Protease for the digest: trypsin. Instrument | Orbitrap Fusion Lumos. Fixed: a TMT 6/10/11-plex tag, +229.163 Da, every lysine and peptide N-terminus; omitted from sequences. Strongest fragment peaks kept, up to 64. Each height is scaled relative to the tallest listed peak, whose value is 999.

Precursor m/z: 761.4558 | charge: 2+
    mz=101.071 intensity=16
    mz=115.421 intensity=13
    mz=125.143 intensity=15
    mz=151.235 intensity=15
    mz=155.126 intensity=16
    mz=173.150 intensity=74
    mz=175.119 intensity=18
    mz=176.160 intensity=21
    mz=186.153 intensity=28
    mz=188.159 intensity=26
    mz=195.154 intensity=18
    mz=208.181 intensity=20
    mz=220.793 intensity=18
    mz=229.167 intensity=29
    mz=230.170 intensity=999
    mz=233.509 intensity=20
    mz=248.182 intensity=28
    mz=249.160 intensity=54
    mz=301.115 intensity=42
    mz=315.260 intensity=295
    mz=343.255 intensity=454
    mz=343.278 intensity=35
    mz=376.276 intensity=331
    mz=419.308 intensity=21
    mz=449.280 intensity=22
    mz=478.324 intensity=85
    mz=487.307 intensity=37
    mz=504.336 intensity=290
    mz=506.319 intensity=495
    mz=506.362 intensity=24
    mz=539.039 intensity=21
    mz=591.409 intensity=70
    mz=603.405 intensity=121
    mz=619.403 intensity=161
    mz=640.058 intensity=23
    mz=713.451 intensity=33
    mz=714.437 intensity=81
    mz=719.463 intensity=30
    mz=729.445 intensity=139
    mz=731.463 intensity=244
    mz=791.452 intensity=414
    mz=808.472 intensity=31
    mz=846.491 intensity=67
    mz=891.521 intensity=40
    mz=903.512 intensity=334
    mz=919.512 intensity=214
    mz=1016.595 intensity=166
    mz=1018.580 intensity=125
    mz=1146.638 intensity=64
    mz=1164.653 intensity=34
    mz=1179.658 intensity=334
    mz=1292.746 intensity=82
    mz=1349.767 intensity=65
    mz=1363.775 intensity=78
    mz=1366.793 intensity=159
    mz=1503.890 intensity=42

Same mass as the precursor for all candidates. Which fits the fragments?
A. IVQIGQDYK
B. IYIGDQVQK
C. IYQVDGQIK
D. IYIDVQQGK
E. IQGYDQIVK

Candidate B: IYIGDQVQK. Matched b and y ions: 4 for A, 15 for B, 6 for C, 8 for D and 4 for E.

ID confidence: secure
Fragment annotation: whole tag (230.170) | b2 (506.319) | b1 (343.255) | b5 (791.452) | y6 (903.512) | y8 (1179.658) | y1 (376.276) | a1 (315.260) | y2 (504.336) | y4 (731.463) | b6 (919.512) | y7 (1016.595) | b3 (619.403) | b7 (1018.580) | y3 (603.405) | a2 (478.324) | y4-NH3 (714.437) | a3 (591.409) | y5 (846.491) | b8 (1146.638) | internal GDQ (301.115) | a6 (891.521) | y2-NH3 (487.307) | y4-H2O (713.451) | imm. Q (101.071)